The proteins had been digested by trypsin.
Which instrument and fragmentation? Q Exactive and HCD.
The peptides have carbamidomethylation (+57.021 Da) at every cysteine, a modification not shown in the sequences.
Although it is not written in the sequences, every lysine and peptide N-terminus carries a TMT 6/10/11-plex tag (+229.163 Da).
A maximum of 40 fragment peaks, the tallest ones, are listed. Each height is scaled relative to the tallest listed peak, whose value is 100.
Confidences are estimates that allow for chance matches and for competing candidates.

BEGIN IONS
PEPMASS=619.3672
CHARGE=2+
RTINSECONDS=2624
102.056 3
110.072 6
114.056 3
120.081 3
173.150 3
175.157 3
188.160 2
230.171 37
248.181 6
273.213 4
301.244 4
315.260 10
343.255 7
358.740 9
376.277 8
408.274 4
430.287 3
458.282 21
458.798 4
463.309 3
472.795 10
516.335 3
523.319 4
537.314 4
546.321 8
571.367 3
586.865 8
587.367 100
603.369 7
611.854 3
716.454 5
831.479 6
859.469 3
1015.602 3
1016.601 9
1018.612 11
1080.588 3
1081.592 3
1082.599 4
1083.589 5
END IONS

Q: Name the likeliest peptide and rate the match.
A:
* IDISGM[Oxidation]K (prob. 98%)

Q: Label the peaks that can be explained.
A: 376.277 (y1) | 343.255 (b1) | 458.282 (b2) | 571.367 (b3) | 516.335 (y3-CH4SO) | 603.369 (y4-CH4SO) | 716.454 (y5-CH4SO) | 831.479 (y6-CH4SO) | 315.260 (a1) | 430.287 (a2) | 587.367 (p-CH4SO^2) | 230.171 (cleaved tag)

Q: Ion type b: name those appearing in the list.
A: b1, b2 and b3.

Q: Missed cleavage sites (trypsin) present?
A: No.